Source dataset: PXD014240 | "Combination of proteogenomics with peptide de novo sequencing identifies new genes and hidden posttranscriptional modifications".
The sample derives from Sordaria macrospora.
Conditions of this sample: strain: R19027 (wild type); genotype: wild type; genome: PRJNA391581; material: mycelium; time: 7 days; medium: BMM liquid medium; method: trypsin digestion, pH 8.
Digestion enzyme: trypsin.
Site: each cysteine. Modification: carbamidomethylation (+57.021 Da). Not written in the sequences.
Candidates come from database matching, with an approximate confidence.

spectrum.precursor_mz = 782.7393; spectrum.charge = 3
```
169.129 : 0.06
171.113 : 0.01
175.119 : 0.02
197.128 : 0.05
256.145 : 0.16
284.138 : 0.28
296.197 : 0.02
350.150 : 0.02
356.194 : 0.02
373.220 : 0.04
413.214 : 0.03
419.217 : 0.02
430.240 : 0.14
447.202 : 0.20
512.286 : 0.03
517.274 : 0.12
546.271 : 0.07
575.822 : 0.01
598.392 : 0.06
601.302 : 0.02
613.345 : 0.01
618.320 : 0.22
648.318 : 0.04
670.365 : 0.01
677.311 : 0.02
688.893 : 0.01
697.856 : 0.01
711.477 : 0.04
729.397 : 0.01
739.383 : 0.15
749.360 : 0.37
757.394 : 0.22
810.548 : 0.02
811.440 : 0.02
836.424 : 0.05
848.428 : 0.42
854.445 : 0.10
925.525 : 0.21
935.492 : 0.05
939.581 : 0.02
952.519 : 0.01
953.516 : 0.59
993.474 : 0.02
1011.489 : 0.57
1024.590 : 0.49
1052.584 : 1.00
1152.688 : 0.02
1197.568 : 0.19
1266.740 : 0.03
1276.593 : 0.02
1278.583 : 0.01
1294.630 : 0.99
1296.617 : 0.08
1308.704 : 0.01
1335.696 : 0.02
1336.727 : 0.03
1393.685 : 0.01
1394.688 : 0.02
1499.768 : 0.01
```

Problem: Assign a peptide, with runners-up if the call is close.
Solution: VRQQTGSPVVPWYVMTSGPTR
Reliability: high, 99%

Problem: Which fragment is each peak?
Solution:
175.119  y1
197.128  internal PV
256.145  internal PW-CO
284.138  internal PW
296.197  internal PVV
350.150  internal WY
356.194  y3-NH3
373.220  y3
413.214  y4-NH3
419.217  b8-NH3++
430.240  y4
447.202  internal PWY
512.286  b4
517.274  y5
546.271  internal VPWY
601.302  y6-NH3
613.345  b5
618.320  y6
670.365  b6
677.311  internal PWYVM
729.397  a7
739.383  b7-H2O
749.360  y7
757.394  b7
836.424  b8-H2O
848.428  y8
854.445  b8
925.525  a9
935.492  b9-H2O
953.516  b9
993.474  y9-H2O
1011.489  y9
1024.590  a10
1052.584  b10
1197.568  y10
1294.630  y11
1335.696  b12
1393.685  y12
1394.688  y12 isotope
Looks chimeric with: AVQNVNEVIGPALIK (2+, m/z 782.96): b2 171.113, y6 598.392, y7 711.477, y8 810.548, y9 939.581, y12 1266.740